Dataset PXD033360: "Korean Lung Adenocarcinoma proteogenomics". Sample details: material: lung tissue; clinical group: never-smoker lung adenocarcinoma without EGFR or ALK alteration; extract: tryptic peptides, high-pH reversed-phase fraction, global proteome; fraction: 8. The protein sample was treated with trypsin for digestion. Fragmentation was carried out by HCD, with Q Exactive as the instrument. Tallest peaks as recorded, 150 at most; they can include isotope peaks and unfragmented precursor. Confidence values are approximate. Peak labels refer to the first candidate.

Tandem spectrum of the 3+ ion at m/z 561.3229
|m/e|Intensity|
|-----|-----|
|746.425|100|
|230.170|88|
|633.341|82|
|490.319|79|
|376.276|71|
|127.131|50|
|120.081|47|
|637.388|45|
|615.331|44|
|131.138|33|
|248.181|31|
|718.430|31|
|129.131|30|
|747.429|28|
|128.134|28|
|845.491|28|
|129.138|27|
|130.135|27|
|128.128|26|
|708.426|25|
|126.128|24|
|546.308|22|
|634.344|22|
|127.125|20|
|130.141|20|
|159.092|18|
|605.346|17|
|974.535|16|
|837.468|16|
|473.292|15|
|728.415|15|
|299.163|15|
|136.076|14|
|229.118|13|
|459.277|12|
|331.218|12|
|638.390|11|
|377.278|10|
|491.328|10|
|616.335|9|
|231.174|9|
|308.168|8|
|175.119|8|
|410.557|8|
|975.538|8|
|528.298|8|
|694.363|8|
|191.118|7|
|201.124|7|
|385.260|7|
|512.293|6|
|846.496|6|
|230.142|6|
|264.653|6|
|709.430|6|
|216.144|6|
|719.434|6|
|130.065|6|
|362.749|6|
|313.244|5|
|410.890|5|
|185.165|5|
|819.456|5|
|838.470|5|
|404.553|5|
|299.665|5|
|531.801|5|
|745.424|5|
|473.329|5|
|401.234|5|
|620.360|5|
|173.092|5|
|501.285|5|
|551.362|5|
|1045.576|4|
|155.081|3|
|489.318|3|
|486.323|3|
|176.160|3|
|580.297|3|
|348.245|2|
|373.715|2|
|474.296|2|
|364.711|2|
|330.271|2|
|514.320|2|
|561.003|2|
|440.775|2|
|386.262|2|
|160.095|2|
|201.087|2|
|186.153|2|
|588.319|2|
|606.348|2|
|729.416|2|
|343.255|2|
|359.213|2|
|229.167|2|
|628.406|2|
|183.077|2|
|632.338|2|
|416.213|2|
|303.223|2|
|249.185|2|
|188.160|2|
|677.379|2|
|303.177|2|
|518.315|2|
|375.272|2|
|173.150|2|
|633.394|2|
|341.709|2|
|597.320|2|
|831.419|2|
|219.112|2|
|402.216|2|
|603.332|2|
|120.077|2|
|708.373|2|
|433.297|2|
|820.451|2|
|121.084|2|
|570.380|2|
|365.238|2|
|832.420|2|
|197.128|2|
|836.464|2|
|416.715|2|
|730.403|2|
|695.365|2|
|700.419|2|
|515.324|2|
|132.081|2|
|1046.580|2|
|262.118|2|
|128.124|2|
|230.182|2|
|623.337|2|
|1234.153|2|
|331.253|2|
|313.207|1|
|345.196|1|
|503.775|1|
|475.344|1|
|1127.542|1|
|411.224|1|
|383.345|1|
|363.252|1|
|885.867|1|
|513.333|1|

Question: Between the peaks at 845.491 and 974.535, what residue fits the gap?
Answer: Observed difference: 129.044. Matching residue: glutamate (E). Residue mass: 129.043.

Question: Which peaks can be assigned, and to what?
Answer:
ion	m/z
y1	376.276
y2	490.319
y3	637.388
y4	708.426
y5	837.468
b1	331.218
b2	459.277
b3	546.308
b4	633.341
b5	746.425
b6	845.491
b7	974.535
b8	1045.576
y2-NH3	473.292
y3-NH3	620.360
y5-H2O	819.456
b3-H2O	528.298
b4-H2O	615.331
b5-H2O	728.415
a1	303.223
a3	518.315
a4	605.346
a5	718.430
EA-CO internal	173.092
EA-H2O internal	183.077
AF-CO internal	191.118
EA internal	201.087
SL internal	201.124
AF internal	219.112
VE internal	229.118
FN internal	262.118
QSSL internal	416.213
imm. F	120.081
tag ion	230.170
tag reporter	126.128
tag reporter	127.125
tag reporter	127.131
tag reporter	128.124
tag reporter	128.128
tag reporter	128.134
tag reporter	129.131
tag reporter	129.138
tag reporter	130.135
tag reporter	130.141
tag reporter	131.138
imm. F isotope	121.084
tag ion isotope	231.174
y1 isotope	377.278
y2-NH3 isotope	474.296
a4 isotope	606.348
b4-H2O isotope	616.335
b4 isotope	634.344
y3 isotope	638.390
y4 isotope	709.430
a5 isotope	719.434
b5-H2O isotope	729.416
b5 isotope	747.429
y5 isotope	838.470
b6 isotope	846.496
b7 isotope	975.538
b8 isotope	1046.580

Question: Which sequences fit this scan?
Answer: [TMT6plex]-TQSSLVEAFNK[TMT6plex] 99%

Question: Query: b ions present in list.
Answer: b1, b2, b3, b4, b5, b6, b7 and b8.

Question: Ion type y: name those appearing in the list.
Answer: y1, y2, y3, y4 and y5.

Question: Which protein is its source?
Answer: Zinc finger protein 687 (ZNF687, Q8N1G0), residues 493 to 503.

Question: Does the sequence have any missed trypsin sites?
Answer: No missed cleavages.